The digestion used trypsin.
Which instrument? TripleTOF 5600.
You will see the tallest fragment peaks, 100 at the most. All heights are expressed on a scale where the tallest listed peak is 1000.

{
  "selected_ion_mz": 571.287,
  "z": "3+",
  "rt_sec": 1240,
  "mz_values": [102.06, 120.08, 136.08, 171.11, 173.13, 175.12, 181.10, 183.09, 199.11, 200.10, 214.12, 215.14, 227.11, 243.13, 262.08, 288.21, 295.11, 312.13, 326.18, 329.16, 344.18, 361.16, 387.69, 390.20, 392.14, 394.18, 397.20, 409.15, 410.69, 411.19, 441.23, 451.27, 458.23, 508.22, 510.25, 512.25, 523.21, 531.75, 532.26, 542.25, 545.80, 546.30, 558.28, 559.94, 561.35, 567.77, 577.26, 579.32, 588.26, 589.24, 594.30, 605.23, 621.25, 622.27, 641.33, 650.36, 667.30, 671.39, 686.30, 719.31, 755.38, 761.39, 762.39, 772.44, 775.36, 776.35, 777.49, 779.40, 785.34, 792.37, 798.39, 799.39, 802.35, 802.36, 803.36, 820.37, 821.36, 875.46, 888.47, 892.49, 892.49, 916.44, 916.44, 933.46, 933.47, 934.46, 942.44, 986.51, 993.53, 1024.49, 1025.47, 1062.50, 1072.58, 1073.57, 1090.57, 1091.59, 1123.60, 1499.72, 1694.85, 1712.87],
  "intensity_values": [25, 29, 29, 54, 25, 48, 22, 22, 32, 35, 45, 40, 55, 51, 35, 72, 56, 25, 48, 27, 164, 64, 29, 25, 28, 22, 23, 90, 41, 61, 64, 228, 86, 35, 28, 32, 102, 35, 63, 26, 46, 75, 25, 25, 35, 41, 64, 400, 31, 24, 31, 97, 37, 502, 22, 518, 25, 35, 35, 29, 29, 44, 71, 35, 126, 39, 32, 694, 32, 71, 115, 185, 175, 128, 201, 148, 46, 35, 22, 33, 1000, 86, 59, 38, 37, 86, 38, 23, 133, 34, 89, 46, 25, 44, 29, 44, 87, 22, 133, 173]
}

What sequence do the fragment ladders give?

Precursor: m/z 571.287; charge: 3+; neutral mass: 1710.839 Da.

y series, reading in from the C-terminus, initial value water plus a proton (19.018):
y1 175.12: +156.10 = R
y2 288.21: +113.09 = L/I
y3 451.27: +163.06 = Y
y4 579.32: +128.05 = Q
y5 650.36: +71.04 = A
y6 779.40: +129.04 = E
y7 892.49: +113.09 = L/I
y8 993.53: +101.04 = T
Interval from the last y ion to the full peptide (MH+): 718.32 = an unassigned stretch

The b ions, taken from the N-terminus, build up from a proton (1.007):
b2 214.12: +213.11 = maybe G + R, or N + V; order not shown
b3 361.16: +147.04 = M(+15.99)
b4 508.22: +147.06 = F
b5 622.27: +114.05 = N
b6 719.31: +97.04 = P
b7 820.37: +101.06 = T
b8 933.46: +113.09 = L/I
b9 1062.50: +129.04 = E

Sequence with mass gaps: <213.11>M(ox)FNPTLEAQYLR. I and L are not distinguished.

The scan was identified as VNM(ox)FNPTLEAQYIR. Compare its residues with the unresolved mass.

VN accounts for the 213.11 gap (calc. 213.111).
Peptide mass: 1710.840 Da (calculated).

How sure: secure, 99%
Fragment ions: 120.08 -> imm. F; 136.08 -> imm. Y; 171.11 -> PT-CO internal; 175.12 -> y1; 199.11 -> PT internal; 200.10 -> AQ internal; 214.12 -> b2; 243.13 -> LE internal; 262.08 -> NM(ox) internal; 288.21 -> y2; 295.11 -> M(ox)F internal; 344.18 -> TLE internal; 361.16 -> b3; 390.20 -> y6++; 409.15 -> NM(ox)F internal; 441.23 -> PTLE internal; 451.27 -> y3; 508.22 -> b4; 545.80 -> y9++; 579.32 -> y4; 594.30 -> y10-NH3++; 605.23 -> b5-NH3; 622.27 -> b5; 650.36 -> y5; 719.31 -> b6; 761.39 -> y6-H2O; 762.39 -> y6-NH3; 779.40 -> y6; 792.37 -> a7; 798.39 -> y13-NH3++; 802.35 -> b7-H2O; 820.37 -> b7; 875.46 -> y7-NH3; 892.49 -> y7; 916.44 -> b8-NH3; 933.46 -> b8; 993.53 -> y8; 1062.50 -> b9; 1072.58 -> y9-H2O; 1073.57 -> y9-NH3